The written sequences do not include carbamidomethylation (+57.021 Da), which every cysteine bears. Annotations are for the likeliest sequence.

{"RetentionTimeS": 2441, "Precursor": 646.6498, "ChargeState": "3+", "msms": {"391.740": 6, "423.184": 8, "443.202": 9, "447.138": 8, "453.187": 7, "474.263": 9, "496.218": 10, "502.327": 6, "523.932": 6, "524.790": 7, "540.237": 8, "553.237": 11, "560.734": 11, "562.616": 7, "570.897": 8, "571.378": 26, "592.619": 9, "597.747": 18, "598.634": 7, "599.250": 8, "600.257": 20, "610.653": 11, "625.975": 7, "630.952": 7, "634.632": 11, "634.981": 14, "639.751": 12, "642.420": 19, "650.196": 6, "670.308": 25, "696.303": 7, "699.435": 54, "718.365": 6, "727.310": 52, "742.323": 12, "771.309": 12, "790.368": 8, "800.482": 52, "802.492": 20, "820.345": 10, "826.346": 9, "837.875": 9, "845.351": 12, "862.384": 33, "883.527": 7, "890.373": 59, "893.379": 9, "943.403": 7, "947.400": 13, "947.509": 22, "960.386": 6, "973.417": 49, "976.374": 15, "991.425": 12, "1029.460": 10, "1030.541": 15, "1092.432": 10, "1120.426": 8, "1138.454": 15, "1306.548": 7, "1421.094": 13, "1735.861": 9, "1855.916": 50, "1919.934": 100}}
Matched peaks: 571.378 = y5 | 642.420 = y6 +A | 699.435 = y7 +G | 800.482 = y8 +T | 947.509 = y9 +M(ox) | 474.263 = y9^2 | 524.790 = y10^2 +T | 599.250 = b5 | 727.310 = b7 +AG | 890.373 = b8 +Y | 991.425 = b9 +T | 496.218 = b9^2 | 1138.454 = b10 +M(ox) | 391.740 = y8-H2O^2 | 1030.541 = y10-H2O | 453.187 = b4-H2O | 973.417 = b9-H2O | 560.734 = b10-H2O^2 | 639.751 = b12-H2O^2 | 862.384 = a8
Interpretation: FADHQAGYTM(ox)TGAPTIIK [90%]
Monoisotopic mass: 1936.9353 Da | Precursor mass error: -4.0 ppm | Share of listed intensity explained: 45% | Cleavages seen: 8 of 17 | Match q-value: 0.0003

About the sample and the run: Enzyme: trypsin. The instrument used was timsTOF Pro.